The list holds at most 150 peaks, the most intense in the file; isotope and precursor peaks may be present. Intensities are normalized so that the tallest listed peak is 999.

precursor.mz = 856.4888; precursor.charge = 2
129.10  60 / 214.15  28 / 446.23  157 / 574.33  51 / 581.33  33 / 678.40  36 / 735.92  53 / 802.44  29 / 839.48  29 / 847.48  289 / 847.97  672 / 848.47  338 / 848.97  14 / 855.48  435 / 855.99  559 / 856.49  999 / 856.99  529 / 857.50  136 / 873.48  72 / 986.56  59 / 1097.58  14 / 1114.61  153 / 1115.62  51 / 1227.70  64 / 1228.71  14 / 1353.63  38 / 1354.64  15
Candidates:
* QIDKIQLAEVKPSSR [almost certain]
Mods: none | Calculated mass: 1710.9628 Da | Mass error: +0.1 ppm | Share of listed intensity explained: 74% | Neutral mass: 1710.963 Da
Assignments:
mz,ion
446.23,y4
574.33,y5
802.44,y7
873.48,y8
986.56,y9
1114.61,y10
1227.70,y11
678.40,y12++
735.92,y13++
1097.58,y10-NH3
581.33,b5-NH3
214.15,a2
847.48,precursor-H2O++
847.97,precursor-NH3++
856.49,precursor++
848.47,precursor-NH3++ isotope
856.99,precursor++ isotope
1115.62,y10 isotope
1228.71,y11 isotope

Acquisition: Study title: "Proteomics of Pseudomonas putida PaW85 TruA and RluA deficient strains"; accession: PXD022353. Source organism: Pseudomonas putida KT2440. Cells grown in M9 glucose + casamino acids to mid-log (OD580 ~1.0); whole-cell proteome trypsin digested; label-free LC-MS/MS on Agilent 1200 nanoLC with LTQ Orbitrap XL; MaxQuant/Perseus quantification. Experimental condition: strain: PaW85 (KT2440 isogenic); material: whole cells; genotype: wild type; medium: M9 glucose + casamino acids; time: mid-log phase. Proteolytic enzyme: trypsin. MS/MS acquired on LTQ Orbitrap XL.